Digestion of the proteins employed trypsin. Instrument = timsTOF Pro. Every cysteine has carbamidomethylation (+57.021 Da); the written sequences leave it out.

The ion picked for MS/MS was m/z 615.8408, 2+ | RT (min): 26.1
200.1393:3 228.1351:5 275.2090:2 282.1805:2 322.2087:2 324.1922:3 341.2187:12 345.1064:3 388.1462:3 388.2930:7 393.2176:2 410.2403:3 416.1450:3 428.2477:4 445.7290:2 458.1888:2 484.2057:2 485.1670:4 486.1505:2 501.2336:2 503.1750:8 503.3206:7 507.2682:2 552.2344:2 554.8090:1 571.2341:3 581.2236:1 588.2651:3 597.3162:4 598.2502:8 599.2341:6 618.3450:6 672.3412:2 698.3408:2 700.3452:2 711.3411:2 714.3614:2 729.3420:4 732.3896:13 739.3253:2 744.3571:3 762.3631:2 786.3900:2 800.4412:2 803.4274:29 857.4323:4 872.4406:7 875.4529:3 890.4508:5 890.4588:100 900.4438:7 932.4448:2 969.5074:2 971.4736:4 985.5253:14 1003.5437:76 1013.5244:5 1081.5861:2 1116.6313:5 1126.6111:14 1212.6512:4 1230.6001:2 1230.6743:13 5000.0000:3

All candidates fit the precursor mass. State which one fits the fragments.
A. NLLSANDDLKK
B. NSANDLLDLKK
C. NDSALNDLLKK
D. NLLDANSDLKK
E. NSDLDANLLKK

Answer: A
Matching the b and y ions to the spectrum gives 13 for A, 4 for B, 5 for C, 9 for D and 3 for E.

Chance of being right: 99%
Assigned peaks: 200.14 [a2]; 228.14 [b2]; 275.21 [y2]; 324.19 [b3-17]; 341.22 [b3]; 345.11 [int. NDD]; 388.15 [int. SAND]; 388.29 [y3]; 410.24 [b4-18]; 416.15 [int. ANDD]; 428.25 [b4]; 445.73 [y8^2]; 458.19 [int. NDDL]; 503.32 [y4]; 618.35 [y5]; 732.39 [y6]; 803.43 [y7]; 872.44 [y8-18]; 890.46 [y8]; 985.53 [y9-18]; 1003.54 [y9]; 1116.63 [y10]; 1230.67 [p]